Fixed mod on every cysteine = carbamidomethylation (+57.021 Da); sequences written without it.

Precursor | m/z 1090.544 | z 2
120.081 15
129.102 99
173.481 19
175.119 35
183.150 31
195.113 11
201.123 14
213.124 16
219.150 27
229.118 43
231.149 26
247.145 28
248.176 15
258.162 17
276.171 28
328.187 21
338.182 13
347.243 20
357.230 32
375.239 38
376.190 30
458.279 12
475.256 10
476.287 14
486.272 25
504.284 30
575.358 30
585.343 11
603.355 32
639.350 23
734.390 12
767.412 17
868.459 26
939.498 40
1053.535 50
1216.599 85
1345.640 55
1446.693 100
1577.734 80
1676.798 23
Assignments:
- y11, 1446.693
- y9, 1216.599
- y12, 1577.734
- y10, 1345.640
- y8, 1053.535
- internal VE, 229.118
- y7, 939.498
- b3, 375.239
- y1, 175.119
- b3-18, 357.230
- b5, 603.355
- a5, 575.358
- internal FVE, 376.190
- b4, 504.284
- internal FV, 247.145
- b2, 276.171
- internal FV-28, 219.150
- y6, 868.459
- b4-18, 486.272
- y4, 639.350
- y13, 1676.798
- internal VEV, 328.187
- a3, 347.243
- y5, 767.412
- b2-18, 258.162
- imm F, 120.081
- a2, 248.176
- internal VE-28, 201.123
- a4, 476.287
- y2, 338.182
- b6, 734.390
- b5-18, 585.343
- internal FVEV, 475.256
Leading candidate: KFVEVMTEYNATQSK[+86.0368]YR (prob. 0.90)
Molecular formula: C97H150N24O31S
From protein: Syntaxin-1B (Stx1b, P61264)
Order not fixed by the main ion series: K1-F2, S14-K15

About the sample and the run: The sample was obtained from Mus musculus. Protease for the digest: trypsin. Fragmentation by HCD; spectra measured on Q Exactive Plus.